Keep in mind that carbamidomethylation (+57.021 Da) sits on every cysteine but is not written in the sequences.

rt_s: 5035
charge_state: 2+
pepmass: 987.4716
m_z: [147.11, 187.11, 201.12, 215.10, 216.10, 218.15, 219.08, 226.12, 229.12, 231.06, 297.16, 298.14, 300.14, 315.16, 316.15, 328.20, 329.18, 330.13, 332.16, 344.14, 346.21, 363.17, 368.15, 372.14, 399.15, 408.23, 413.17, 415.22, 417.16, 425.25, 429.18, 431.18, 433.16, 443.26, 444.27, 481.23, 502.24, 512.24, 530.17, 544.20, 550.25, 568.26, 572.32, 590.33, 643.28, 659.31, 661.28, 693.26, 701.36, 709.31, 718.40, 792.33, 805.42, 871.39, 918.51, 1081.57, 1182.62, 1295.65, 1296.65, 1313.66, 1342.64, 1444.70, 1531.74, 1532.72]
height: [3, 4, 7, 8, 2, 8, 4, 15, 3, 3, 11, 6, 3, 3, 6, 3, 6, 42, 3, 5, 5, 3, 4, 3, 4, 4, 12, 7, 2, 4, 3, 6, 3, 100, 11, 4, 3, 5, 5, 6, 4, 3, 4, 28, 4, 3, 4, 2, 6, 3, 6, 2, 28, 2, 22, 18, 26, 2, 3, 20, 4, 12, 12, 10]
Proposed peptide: VDDLSMMTYLSQFPQAK
Probability correct: 99%
Formula: C87H136N20O28S2; Calculated monoisotopic mass: 1972.9274 Da; Intensity explained: 80%; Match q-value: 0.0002; Source protein: Uncharacterized protein (DPMN_118122, A0A9D4JN80); Position in protein: 25-41; Stretches of unproven order: V1-D2
Ion assignments: y1 (147.11), y2 (218.15), y3 (346.21), y4 (443.26), y5 (590.33), y6 (718.40), y7 (805.42), y8 (918.51), y9 (1081.57), y10 (1182.62), y11 (1313.66), y12 (1444.70), y13 (1531.74), b2 (215.10), b3 (330.13), b6 (661.28), b7 (792.33), y2-NH3 (201.12), y3-H2O (328.20), y3-NH3 (329.18), y4-H2O (425.25), y6-NH3 (701.36), y11-H2O (1295.65), b5-H2O (512.24), b6-H2O (643.28), a2 (187.11), internal SQ (216.10), internal SM (219.08), internal PQ (226.12), internal DL (229.12), internal DD (231.06), internal PQA (297.16), internal DLS-H2O (298.14), internal DLS (316.15), internal LSM (332.16), internal DDL (344.14), internal SQF (363.17), internal DDLS (431.18), y11-H2O isotope (1296.65)

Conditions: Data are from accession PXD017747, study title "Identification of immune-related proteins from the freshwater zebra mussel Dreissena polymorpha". Biological source: Dreissena polymorpha. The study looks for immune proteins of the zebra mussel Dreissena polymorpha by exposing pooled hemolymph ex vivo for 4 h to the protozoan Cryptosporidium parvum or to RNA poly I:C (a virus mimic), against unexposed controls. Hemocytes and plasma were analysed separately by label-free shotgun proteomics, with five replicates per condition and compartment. Proteins were subjected to digestion with trypsin. The data come from Q Exactive HF.